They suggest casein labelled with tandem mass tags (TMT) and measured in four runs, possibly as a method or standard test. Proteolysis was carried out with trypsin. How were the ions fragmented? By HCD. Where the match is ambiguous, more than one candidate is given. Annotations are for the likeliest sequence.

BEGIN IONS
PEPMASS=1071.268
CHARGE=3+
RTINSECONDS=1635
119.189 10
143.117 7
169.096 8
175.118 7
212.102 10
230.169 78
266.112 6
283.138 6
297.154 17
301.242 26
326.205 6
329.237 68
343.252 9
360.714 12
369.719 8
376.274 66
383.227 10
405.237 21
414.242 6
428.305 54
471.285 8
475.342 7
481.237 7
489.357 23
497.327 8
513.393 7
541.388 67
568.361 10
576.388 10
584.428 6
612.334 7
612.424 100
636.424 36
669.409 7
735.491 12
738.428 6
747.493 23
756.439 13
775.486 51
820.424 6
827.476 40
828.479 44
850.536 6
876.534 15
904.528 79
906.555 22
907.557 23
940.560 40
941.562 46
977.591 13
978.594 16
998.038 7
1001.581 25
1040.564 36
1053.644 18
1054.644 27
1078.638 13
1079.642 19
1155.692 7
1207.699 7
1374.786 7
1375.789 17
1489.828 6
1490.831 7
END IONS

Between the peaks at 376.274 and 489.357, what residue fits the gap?
The observed gap, 113.083, agrees with the residue mass of leucine or isoleucine (L/I), 113.084.

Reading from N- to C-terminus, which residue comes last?
K, that is, lysine.

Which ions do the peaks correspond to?
y1 +K(+229.16) 376.274, y2 +L 489.357, y3 +F 636.424, y4 +V 735.491, y6 +GN 906.555, y7 +A 977.591, y8 +T 1078.638, y11 +PAQ 1374.786, b1 +(+229.16)-V 329.237, b3 +PA 497.327, b4 +A 568.361, b5 +T 669.409, b6 +S 756.439, b7 +A 827.476, b8 +I 940.560, b9 +I 1053.644, b6-H2O 738.428, a1 301.242, int. NPA 283.138, int. PAQ 297.154, tag ion 230.169, y6 13C 907.557, b8 13C 941.562

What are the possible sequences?
(+229.16)-VPAATSAIITNDGIGINPAQTAGNVFLK(+229.16) - 99%

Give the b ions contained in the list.
b1, b3, b4, b5, b6, b7, b8 and b9.

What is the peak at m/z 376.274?
It is y1 at m/z 376.274: the last residue (K), charge 1+.

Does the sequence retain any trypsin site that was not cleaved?
None present.

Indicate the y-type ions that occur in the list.
y1, y2, y3, y4, y6, y7, y8 and y11.